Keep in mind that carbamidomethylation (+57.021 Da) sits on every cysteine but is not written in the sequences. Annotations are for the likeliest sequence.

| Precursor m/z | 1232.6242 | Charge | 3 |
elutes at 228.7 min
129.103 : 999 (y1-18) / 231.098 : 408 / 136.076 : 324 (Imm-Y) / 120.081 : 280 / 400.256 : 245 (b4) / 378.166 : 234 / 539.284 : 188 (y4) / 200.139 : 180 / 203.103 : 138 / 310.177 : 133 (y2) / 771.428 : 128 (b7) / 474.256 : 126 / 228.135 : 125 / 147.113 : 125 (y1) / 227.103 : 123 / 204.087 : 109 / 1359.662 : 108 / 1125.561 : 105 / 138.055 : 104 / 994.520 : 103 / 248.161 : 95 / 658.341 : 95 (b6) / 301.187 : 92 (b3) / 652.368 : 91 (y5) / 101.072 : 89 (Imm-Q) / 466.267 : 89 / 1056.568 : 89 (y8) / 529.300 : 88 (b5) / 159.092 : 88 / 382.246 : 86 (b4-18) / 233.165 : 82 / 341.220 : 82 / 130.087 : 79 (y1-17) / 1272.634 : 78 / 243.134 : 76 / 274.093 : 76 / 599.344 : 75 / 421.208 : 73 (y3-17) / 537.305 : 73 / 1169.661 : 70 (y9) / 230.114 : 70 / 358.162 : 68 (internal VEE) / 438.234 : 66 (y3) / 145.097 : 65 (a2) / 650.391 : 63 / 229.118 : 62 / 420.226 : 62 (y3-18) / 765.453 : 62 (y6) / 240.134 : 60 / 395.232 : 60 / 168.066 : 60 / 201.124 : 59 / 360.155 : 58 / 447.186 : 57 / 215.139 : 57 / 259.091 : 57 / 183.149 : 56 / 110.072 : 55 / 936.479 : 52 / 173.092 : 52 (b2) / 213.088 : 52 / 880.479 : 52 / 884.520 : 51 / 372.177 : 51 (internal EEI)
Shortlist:
- TAKVEEILEQADYLYESGETEKLYQLLTQYK (prob. 99%)
Protein match: Regulator of microtubule dynamics protein 1 (RMDN1, Q96DB5) | Neutral mass: 3694.851 Da

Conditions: Derived from Homo sapiens. Experimental condition: strain: ZR-75-1; material: cultured breast cancer cells; health: breast carcinoma cell line; method: label-free LC-MS/MS, Q Exactive. Precursors were fragmented using HCD.